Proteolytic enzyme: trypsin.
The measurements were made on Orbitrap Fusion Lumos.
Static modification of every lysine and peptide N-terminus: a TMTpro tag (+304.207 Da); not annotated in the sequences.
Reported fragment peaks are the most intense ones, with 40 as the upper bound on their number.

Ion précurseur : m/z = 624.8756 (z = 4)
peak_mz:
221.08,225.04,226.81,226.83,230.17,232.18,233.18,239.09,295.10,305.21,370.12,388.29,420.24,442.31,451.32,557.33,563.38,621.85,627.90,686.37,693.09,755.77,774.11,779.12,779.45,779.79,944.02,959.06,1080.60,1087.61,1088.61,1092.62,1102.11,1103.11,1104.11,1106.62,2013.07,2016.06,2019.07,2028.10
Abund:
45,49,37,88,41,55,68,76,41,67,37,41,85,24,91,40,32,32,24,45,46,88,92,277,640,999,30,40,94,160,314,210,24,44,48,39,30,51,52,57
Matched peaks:
451.32 → y1
420.24 → b1
305.21 → whole tag
693.09 → y9³⁺
686.37 → b6²⁺
557.33 → b4²⁺
621.85 → b5²⁺
563.38 → y4²⁺
442.31 → y2²⁺
627.90 → y5²⁺
Call: DNFKEELEKK
How sure: 90%
Molecular formula: C88[13C]28H190N18[15N]8O32
Calculated mass: 2495.4742 Da
Precursor error: -0.3 ppm
Intensity explained: 11%
Neutral mass: 2495.473 Da